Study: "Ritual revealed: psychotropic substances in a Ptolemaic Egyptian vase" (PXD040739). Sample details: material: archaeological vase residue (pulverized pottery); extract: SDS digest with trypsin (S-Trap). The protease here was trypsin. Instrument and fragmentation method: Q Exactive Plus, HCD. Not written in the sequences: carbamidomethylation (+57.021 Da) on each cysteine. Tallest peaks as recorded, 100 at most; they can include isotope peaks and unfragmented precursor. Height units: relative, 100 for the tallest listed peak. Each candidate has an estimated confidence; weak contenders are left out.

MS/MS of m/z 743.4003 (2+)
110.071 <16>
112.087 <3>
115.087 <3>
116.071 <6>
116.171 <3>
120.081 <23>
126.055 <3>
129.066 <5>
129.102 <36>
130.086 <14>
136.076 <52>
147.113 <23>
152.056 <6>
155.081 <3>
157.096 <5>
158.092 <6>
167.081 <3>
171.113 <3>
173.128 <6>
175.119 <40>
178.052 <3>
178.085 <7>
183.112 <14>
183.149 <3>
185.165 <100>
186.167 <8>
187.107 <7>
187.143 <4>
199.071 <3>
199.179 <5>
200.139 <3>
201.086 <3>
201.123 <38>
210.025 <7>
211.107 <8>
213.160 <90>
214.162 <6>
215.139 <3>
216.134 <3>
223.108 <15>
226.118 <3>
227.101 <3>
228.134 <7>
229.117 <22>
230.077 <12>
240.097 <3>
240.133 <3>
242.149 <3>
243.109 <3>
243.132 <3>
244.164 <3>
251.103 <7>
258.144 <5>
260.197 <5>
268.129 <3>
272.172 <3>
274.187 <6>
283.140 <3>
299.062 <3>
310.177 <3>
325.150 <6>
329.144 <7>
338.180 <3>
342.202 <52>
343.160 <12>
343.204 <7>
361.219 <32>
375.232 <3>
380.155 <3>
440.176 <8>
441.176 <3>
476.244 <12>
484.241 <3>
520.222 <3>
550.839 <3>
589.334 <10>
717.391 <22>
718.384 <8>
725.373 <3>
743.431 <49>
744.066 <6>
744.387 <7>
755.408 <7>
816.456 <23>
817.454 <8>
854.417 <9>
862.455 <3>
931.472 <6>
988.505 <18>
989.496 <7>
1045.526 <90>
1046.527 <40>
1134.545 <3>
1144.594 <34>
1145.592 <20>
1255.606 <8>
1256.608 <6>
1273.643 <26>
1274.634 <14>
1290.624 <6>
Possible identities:
1) LVEVGGDVQLDSVR | secure, 99%
Modified residues: none | Chemical formula: C63H108N18O23 | Calculated mass: 1484.7835 Da | Mass error: +1.7 ppm | Share of listed intensity explained: 64% | Bond coverage: 11 of 13 | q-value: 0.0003 | Precursor neutral mass: 1484.786 Da | Order not fixed by the main ion series: L1-V2, G6-D7
Identified fragments: 175.12 -> y1; 274.19 -> y2; 361.22 -> y3; 476.24 -> y4; 589.33 -> y5; 717.39 -> y6; 816.46 -> y7; 988.51 -> y9; 1045.53 -> y10; 1144.59 -> y11; 1273.64 -> y12; 213.16 -> b2; 342.20 -> b3; 158.09 -> y1-NH3; 185.17 -> a2; 129.10 -> int. VG-CO; 157.10 -> int. VG; 187.11 -> int. SV; 200.14 -> int. VQ-CO; 201.12 -> int. VE-CO; 211.11 -> int. VE-H2O; 228.13 -> int. VQ; 229.12 -> int. VE; 230.08 -> int. GGD; 242.15 -> int. QL; 329.14 -> int. VGGD; 343.16 -> int. DVQ; 112.09 -> R-NH3 immonium; 186.17 -> a2+i; 214.16 -> b2+i; 343.20 -> b3+i; 817.45 -> y7+i; 1046.53 -> y10+i; 1145.59 -> y11+i